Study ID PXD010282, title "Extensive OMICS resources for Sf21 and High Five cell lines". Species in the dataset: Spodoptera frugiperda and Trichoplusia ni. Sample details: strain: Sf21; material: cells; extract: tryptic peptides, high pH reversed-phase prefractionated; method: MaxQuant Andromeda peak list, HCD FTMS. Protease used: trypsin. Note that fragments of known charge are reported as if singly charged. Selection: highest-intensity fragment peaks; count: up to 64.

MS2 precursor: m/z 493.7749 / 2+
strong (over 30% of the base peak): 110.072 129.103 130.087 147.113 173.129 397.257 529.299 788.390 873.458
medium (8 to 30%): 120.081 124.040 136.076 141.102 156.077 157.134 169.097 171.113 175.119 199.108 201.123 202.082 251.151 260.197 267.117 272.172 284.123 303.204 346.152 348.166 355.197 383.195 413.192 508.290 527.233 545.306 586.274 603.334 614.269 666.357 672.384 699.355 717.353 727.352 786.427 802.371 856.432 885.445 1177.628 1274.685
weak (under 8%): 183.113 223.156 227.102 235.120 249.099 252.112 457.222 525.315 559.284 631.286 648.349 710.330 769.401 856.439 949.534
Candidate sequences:
1. ISNFQHLK, 99%
Modifications: none; Calculated mass: 985.5345 Da; Share of listed intensity explained: 54%; Measured neutral mass: 985.535 Da; Stretches of unproven order: none
Peak annotations:
110.072  immonium H
120.081  immonium F
129.103  y1-H2O
130.087  y1-NH3
147.113  y1
173.129  a2
183.113  b2-H2O
201.123  b2
202.082  internal SN
223.156  internal HL-CO
251.151  internal HL
260.197  y2
397.257  y3
413.192  internal FQH
508.290  y4-NH3
525.315  y4
527.233  internal NFQH
672.384  y5
699.355  a6
710.330  b6-NH3
727.352  b6
769.401  y6-NH3
786.427  y6
856.432  y7-NH3
873.458  y7